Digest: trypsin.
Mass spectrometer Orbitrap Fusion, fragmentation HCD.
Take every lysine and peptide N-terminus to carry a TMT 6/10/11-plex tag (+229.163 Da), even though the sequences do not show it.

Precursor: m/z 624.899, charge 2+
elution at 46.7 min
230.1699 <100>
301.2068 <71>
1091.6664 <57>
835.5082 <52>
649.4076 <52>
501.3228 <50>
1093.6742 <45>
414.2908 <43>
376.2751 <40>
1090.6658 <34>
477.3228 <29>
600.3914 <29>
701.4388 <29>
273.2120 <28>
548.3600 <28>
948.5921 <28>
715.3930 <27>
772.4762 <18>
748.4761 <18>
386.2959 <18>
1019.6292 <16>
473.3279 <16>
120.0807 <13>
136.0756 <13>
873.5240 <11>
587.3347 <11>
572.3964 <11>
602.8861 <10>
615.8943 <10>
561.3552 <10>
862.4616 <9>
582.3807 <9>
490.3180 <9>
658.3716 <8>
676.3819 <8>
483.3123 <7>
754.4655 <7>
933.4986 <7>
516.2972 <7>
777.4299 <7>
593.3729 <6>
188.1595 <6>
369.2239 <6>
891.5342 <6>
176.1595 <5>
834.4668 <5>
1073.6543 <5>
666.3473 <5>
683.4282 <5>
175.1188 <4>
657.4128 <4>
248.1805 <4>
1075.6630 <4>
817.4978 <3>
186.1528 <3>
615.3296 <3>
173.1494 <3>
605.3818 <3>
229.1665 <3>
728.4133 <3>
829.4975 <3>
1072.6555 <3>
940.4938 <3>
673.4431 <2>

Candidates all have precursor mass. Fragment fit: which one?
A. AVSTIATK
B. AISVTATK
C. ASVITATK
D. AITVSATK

Choice B (AISVTATK). Matched b and y fragment ions: 8 for A, 14 for B, 10 for C and 10 for D.

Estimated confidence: firm, 99%
Explained peaks:
| m/z | ion |
|---|---|
| 376.2751 | y1 +K |
| 477.3228 | y2 +T |
| 548.3600 | y3 +A |
| 649.4076 | y4 +T |
| 748.4761 | y5 +V |
| 835.5082 | y6 +S |
| 948.5921 | y7 +I |
| 301.2068 | b1 +A |
| 414.2908 | b2 +I |
| 501.3228 | b3 +S |
| 600.3914 | b4 +V |
| 701.4388 | b5 +T |
| 772.4762 | b6 +A |
| 873.5240 | b7 +T |
| 817.4978 | y6-H2O |
| 483.3123 | b3-H2O |
| 582.3807 | b4-H2O |
| 683.4282 | b5-H2O |
| 754.4655 | b6-H2O |
| 273.2120 | a1 |
| 386.2959 | a2 |
| 473.3279 | a3 |
| 572.3964 | a4 |
| 673.4431 | a5 |
| 615.8943 | precursor-H2O^2+ |
| 230.1699 | whole tag |